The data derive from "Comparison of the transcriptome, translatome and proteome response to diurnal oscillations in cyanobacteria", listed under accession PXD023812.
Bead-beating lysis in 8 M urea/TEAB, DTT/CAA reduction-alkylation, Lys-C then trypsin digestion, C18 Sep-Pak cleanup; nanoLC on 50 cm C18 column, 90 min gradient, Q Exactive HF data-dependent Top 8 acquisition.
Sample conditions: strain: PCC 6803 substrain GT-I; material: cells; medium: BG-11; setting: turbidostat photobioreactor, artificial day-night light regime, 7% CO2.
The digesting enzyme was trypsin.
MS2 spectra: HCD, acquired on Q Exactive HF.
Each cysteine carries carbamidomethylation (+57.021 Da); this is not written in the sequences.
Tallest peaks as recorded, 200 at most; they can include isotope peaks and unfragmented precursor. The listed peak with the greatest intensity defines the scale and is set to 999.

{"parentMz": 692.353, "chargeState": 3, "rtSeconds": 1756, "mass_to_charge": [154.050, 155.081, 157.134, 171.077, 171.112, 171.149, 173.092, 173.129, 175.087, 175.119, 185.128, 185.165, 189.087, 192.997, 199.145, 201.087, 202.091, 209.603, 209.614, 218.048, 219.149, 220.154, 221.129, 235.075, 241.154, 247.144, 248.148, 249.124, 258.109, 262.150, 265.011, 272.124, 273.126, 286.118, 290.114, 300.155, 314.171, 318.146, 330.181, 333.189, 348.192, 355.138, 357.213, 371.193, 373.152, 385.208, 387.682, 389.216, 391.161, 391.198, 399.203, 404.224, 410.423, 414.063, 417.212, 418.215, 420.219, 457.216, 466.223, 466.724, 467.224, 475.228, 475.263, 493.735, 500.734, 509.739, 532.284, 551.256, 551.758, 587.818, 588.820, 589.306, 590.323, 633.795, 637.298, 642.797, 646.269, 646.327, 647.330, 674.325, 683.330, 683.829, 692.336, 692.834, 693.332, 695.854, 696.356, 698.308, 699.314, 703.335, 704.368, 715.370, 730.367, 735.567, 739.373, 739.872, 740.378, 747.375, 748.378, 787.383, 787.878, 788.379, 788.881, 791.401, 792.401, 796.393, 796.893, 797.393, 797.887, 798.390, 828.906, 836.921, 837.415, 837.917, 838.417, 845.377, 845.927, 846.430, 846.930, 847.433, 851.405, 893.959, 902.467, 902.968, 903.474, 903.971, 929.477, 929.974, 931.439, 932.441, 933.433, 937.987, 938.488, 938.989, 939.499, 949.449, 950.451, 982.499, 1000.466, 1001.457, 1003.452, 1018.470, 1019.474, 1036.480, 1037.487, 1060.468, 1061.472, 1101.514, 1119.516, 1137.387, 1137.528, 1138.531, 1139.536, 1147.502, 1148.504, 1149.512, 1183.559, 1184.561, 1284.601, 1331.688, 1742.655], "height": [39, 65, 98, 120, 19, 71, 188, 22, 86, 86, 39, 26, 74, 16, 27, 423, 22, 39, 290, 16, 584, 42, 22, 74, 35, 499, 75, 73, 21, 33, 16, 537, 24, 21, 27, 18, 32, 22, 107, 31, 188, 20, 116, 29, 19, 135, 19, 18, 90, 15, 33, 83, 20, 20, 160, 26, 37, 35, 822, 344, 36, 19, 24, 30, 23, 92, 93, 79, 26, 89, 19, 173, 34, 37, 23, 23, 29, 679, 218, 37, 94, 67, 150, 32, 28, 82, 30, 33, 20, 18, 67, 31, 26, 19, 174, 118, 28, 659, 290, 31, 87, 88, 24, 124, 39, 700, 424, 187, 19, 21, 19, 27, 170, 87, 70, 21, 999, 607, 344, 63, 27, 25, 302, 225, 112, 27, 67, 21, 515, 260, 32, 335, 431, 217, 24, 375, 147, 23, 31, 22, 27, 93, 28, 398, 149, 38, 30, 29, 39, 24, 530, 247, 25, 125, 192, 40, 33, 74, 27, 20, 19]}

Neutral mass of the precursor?
By the relation M = (m/z − 1.00728) × 3, M is 2074.037 Da.

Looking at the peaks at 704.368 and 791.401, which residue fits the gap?
Measured gap 87.033 versus residue mass 87.032: a match to serine (S).

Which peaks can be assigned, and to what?
175.119 → y1
262.150 → y2
590.323 → y6
704.368 → y7
791.401 → y8
587.818 → y11(2+)
695.854 → y13(2+)
739.373 → y14(2+)
796.393 → y15(2+)
845.927 → y16(2+)
902.467 → y17(2+)
937.987 → y18(2+)
201.087 → b2
272.124 → b3
385.208 → b4
730.367 → y14-H2O(2+)
787.383 → y15-H2O(2+)
787.878 → y15-NH3(2+)
836.921 → y16-H2O(2+)
837.415 → y16-NH3(2+)
893.959 → y17-NH3(2+)
929.477 → y18-NH3(2+)
173.092 → a2
357.213 → a4
314.171 → int EAI
202.091 → b2 iso1
273.126 → b3 iso1
696.356 → y13(2+) iso1
739.872 → y14(2+) iso1
740.378 → y14(2+) iso2
788.379 → y15-NH3(2+) iso1
788.881 → y15-NH3(2+) iso2
792.401 → y8 iso1
796.893 → y15(2+) iso1
797.393 → y15(2+) iso2
837.917 → y16-NH3(2+) iso1
838.417 → y16-NH3(2+) iso2
846.430 → y16(2+) iso1
846.930 → y16(2+) iso2
847.433 → y16(2+) iso3
902.968 → y17(2+) iso1
903.474 → y17(2+) iso2
903.971 → y17(2+) iso3
929.974 → y18-NH3(2+) iso1
938.488 → y18(2+) iso1
938.989 → y18(2+) iso2
939.499 → y18(2+) iso3

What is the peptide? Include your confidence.
#1 AEAIVNSTDRNLSNSGALSR | 99%
Probable co-eluting peptide: SM(+15.99)SGGTFYDSGTR (2+), giving b2 235.075, y3 333.189, y4 420.219, y6 698.308, y7 845.377, y9 1003.452, y10 1060.468, y11 1147.502